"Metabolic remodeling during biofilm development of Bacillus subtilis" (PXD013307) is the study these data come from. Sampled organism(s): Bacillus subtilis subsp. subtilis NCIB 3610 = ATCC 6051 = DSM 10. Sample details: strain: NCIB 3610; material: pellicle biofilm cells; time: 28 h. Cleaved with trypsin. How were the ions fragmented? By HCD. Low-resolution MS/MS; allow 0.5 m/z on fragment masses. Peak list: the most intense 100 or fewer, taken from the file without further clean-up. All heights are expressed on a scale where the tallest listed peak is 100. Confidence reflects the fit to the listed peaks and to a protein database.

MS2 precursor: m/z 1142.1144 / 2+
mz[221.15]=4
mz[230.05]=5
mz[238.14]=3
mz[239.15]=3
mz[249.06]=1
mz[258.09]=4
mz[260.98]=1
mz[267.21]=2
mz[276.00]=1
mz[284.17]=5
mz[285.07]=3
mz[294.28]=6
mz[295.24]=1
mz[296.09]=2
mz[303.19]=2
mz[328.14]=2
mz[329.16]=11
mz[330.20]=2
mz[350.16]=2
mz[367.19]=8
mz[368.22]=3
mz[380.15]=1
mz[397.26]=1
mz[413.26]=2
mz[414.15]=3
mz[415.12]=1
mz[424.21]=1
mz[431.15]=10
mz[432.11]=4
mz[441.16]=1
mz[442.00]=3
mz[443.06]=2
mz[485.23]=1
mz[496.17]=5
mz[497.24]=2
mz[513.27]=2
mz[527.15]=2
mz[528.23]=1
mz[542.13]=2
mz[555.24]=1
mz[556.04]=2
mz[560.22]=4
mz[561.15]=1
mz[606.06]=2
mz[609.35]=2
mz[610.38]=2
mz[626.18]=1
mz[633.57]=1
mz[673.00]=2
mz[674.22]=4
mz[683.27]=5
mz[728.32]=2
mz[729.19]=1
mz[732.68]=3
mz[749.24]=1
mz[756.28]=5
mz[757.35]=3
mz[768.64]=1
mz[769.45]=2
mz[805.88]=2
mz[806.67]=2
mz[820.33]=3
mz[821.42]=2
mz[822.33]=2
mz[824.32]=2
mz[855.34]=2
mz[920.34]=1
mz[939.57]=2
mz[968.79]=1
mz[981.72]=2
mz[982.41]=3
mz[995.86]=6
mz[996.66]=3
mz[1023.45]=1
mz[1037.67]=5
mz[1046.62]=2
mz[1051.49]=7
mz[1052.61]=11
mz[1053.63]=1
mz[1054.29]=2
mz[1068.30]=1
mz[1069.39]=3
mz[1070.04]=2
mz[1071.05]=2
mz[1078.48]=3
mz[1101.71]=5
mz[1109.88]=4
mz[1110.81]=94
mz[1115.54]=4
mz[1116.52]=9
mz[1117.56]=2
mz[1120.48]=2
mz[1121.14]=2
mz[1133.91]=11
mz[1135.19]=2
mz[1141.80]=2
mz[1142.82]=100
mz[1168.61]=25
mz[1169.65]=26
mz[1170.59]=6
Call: GLLISAIRDNDPVVFLEHM[+15.9949]K
Confidence in the match: very strong
Chemical formula: C102H167N27O30S
Monoisotopic mass: 2282.2093 Da
Mass error: +2.2 ppm
Backbone bonds with an ion: 7 of 19
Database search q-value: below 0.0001
Source protein: Pyruvate dehydrogenase E1 component subunit beta (pdhB, P21882)
Species: Bacillus subtilis
Precursor neutral mass: 2282.214 Da
Stretches of unproven order: G1-L3, I4-D9, N10-D11, P12-V14, F15-L16, M19-K20
Peak assignments:
284.17	b3
294.28	y2
414.15	y3-NH3
431.15	y3
432.11	y3 M+1
542.13	y4-H2O
560.22	y4
561.15	y4 M+1
820.33	y6
939.57	b9
1115.54	y9
1133.91	precursor-NH3^2+
1168.61	b11